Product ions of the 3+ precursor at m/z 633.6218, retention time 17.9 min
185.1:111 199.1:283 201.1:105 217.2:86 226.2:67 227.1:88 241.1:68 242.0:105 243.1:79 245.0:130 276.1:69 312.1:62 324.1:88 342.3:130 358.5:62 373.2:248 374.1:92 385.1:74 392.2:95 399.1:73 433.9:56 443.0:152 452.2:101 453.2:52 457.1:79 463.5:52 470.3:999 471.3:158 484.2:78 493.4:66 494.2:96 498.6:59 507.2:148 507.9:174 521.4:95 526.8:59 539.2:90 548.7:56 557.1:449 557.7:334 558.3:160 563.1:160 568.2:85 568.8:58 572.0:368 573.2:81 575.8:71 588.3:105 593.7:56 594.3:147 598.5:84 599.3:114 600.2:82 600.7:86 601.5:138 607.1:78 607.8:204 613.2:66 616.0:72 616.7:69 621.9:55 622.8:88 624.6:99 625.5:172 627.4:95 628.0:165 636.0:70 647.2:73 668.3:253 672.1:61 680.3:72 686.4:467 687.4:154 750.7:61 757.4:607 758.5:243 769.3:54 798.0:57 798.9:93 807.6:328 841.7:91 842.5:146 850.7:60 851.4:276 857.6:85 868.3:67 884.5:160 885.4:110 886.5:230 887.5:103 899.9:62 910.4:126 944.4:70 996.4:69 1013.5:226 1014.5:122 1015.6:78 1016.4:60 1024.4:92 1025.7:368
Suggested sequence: TPSPKEEDEEAESPPEK, probability 99%
PTMs: none | Theoretical neutral mass: 1897.8429 Da | Error: +0.4 ppm | Share of listed intensity explained: 41% | Cleavages seen: 9 of 16 | Protein match: Nuclear ubiquitous casein and cyclin-dependent kinase substrate 1 (Nucks1, Q80XU3) | Taxon: Mus musculus | Observed mass: 1897.844 Da
Ion assignments: b2+ (199.1); y2+ (276.1); y3+ (373.2); b8++ (443.0); y4+ (470.3); y4+ M+1 (471.3); b5-H2O+ (493.4); b9++ (507.2); b10++ (572.0); b11-H2O++ (598.5); y6-H2O+ (668.3); y6+ (686.4); y6+ M+1 (687.4); y7+ (757.4); y7+ M+1 (758.5); y14++ (807.6); b8+ (884.5); b8+ M+1 (885.4); y8+ (886.5); y8+ M+1 (887.5); b9-NH3+ (996.4); b9+ (1013.5); b9+ M+1 (1014.5)

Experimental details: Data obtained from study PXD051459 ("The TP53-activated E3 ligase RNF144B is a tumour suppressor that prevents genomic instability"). Source species: Mus musculus. The study asks which proteins the TP53 target E3 ubiquitin ligase RNF144B controls during suppression of transformation. Oncogene-expressing (E1A and HRas G12V) mouse embryonic fibroblasts carrying a control shRNA against Renilla luciferase or an shRNA against Rnf144b were compared by label-free steady-state proteomics in three biological replicates each. Sample details: material: oncogene-expressing (E1A, HRas G12V) mouse embryonic fibroblasts; genotype: Rnf144b knockdown (shRNA); medium: DMEM with 10% FBS. Digestion enzyme: trypsin. Mass spectrometer: Orbitrap Eclipse. Fragmentation method: HCD. Expect fragment mass errors of up to 0.5 m/z.